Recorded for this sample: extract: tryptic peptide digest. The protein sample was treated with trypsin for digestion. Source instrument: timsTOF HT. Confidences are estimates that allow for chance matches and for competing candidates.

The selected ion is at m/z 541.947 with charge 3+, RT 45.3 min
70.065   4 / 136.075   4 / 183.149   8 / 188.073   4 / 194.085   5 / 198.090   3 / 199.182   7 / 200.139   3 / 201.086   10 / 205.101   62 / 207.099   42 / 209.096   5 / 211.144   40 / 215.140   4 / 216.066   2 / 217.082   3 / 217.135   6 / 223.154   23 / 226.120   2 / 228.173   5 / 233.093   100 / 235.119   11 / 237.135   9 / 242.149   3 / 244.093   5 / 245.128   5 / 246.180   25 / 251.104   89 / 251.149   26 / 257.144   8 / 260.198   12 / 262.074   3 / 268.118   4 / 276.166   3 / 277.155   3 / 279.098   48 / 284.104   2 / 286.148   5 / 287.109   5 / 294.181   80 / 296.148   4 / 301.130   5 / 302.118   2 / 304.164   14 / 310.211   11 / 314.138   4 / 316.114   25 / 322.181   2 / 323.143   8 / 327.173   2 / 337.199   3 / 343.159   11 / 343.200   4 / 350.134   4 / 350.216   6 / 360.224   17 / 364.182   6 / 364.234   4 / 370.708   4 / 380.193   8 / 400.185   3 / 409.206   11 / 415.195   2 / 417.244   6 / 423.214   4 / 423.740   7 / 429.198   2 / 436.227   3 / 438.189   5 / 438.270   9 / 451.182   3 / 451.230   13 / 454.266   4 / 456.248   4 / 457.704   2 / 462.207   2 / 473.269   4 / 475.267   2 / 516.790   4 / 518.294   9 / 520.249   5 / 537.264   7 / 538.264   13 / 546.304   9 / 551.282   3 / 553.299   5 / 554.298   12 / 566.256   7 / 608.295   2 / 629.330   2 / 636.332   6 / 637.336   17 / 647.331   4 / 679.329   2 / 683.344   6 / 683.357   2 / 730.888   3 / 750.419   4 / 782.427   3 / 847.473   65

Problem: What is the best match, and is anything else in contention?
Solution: YDAELHIVHWNVK
Posterior probability: 0.99
Close rivals: -

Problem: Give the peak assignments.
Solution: 246.180 -> y2+; 360.224 -> y3+; 546.304 -> y4+; 683.357 -> y5+; 782.427 -> y6+; 516.790 -> y8++; 730.888 -> y12++; 279.098 -> b2+; 350.134 -> b3+; 228.173 -> y2-H2O+; 343.200 -> y3-NH3+; 629.330 -> y10-NH3++; 251.104 -> a2+; 136.075 -> Y immonium

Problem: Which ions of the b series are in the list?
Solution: b2 and b3.

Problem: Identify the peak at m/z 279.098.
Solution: What appears at m/z 279.098 is b2+, namely the first 2 residues (YD), charge 1+.

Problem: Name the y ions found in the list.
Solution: y2, y3, y4, y5, y6, y8 and y12.